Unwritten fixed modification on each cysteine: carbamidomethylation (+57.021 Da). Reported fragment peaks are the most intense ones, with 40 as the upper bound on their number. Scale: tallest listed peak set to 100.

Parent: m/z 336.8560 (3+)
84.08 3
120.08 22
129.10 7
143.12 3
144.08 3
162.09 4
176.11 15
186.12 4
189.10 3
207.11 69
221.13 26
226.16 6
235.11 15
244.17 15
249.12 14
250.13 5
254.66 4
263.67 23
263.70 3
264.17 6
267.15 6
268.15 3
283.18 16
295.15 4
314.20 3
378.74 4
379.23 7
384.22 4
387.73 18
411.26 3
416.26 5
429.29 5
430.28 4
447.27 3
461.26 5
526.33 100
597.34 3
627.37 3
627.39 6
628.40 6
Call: SFFTPGKPK
Estimated confidence: almost certain
Modifications: none | Formula: C49H73N11O12 | Precursor error: +2.1 ppm | Intensity explained: 77% | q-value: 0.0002 | From protein: Sister chromatid cohesion protein PDS5 homolog B (PDS5B, Q9NTI5) | Precursor neutral mass: 1007.546 Da | Residues the ladder does not order: G6-K7, P8-K9
Fragment matches: immonium K-NH3 84.08, immonium F 120.08, y1-H2O 129.10, a2 207.11, int FT-CO 221.13, y2-H2O 226.16, b2 235.11, y2 244.17, int FT 249.12, y5++ 263.67, int PGK 283.18, y6++ 314.20, y7++ 387.73, y4 429.29, y8++ 461.26, y5 526.33, y6 627.39

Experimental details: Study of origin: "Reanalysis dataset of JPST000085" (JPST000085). Organism: Homo sapiens. Sample conditions: strain: 585A1 induced pluripotent stem cell line; material: cells. The peptides come from proteins digested with trypsin. Tandem mass spectra were obtained on TripleTOF 5600.